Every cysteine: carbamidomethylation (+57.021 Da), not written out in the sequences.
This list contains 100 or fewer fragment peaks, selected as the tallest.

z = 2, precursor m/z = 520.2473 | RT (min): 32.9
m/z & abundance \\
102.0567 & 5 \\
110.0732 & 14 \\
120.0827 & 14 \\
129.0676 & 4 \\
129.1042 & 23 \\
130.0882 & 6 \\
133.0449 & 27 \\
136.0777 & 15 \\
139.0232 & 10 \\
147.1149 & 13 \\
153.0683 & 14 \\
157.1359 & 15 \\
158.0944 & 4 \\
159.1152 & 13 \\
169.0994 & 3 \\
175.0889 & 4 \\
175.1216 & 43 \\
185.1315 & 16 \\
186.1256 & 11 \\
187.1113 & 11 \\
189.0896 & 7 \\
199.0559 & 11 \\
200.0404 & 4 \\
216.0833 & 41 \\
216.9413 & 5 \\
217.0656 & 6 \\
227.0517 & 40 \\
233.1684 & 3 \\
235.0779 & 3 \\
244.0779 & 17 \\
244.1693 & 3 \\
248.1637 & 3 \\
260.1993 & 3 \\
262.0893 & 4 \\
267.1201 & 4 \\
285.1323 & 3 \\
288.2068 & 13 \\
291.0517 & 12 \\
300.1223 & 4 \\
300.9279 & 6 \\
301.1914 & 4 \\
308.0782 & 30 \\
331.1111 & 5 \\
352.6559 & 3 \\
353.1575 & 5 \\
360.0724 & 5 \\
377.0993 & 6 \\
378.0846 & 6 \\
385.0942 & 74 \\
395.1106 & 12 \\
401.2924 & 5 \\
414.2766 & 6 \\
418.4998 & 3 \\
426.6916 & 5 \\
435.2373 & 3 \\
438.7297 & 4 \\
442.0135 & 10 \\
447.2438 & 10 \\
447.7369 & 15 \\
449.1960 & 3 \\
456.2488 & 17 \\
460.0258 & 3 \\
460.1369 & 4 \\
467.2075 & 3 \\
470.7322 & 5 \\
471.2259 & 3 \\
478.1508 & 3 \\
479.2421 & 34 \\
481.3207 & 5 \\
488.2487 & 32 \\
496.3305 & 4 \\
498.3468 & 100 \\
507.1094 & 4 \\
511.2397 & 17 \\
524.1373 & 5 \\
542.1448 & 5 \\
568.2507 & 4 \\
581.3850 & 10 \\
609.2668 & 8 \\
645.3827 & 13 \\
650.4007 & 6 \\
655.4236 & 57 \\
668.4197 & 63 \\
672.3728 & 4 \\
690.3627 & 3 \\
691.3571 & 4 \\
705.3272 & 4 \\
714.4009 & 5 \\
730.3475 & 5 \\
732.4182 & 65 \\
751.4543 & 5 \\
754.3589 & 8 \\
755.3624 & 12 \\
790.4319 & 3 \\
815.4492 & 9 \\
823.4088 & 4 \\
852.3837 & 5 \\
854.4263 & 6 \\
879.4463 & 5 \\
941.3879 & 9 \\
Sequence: CM[Oxidation]SM[Oxidation]PLIR
How sure: near certain, 99%
Theoretical neutral mass: 1038.4660 Da
Share of listed intensity explained: 40%
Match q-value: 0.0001
Protein match: Arginine deiminase (arcA, A0AAW9JM70)
Residues: 400-407
Assigned peaks:
y1	175.1216
y2	288.2068
y3	401.2924
y4	498.3468
y5	645.3827
y6	732.4182
y7	879.4463
b2	308.0782
b3	395.1106
b4	542.1448
y1-NH3	158.0944
y4-NH3	481.3207
y5-CH4SO	581.3850
y6-CH4SO	668.4197
y6-H2O	714.4009
b2-CH4SO	244.0779
b3-CH4SO	331.1111
b3-H2O	377.0993
b4-CH4SO	478.1508
b4-H2O	524.1373
a1	133.0449
prec-CH4SO²⁺	488.2487
prec-H2O²⁺	511.2397

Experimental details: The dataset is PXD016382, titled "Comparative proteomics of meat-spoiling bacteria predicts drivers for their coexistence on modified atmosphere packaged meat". enzyme=trypsin. Fragment spectra were generated by HCD and measured on Q Exactive HF-X.